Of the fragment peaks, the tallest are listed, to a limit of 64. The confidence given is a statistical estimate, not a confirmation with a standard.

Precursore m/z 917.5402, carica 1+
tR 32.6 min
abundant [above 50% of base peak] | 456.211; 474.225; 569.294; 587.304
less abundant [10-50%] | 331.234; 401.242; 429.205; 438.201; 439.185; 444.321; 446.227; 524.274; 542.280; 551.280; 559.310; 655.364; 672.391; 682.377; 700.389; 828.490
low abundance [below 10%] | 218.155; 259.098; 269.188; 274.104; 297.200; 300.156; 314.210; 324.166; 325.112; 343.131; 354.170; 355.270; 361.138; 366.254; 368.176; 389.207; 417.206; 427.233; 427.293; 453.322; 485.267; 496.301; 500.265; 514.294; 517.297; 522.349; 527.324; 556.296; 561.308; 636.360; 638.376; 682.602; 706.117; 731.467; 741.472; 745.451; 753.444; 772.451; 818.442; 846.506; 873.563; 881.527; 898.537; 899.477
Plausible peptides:
1. GESSLILKA (confidence 0.80)
2. EESKLIKA (confidence 0.15)
More than one sequence is compatible with the scan.
Neutral mass: 916.533 Da
Peak identities for the leading candidate:
218.155 → y2
274.104 → b3
314.210 → internal SLI
331.234 → y3
343.131 → b4-H2O
355.270 → internal ILK
361.138 → b4
401.242 → internal SSLI
417.206 → internal ESSL
427.293 → y4-NH3
444.321 → y4
446.227 → a5
456.211 → b5-H2O
474.225 → b5
559.310 → a6
569.294 → b6-H2O
587.304 → b6
672.391 → a7
682.377 → b7-H2O
700.389 → b7
731.467 → y7
828.490 → b8

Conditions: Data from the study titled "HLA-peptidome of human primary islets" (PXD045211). The sample was prepared from Homo sapiens. Sample details: material: pancreatic islets; clinical group: non-diabetic donor; treatment: none (untreated); extract: HLA class I-bound peptides (W6/32 immunoprecipitation). The analysis was done without digesting the sample with a protease. Instrument: timsTOF SCP.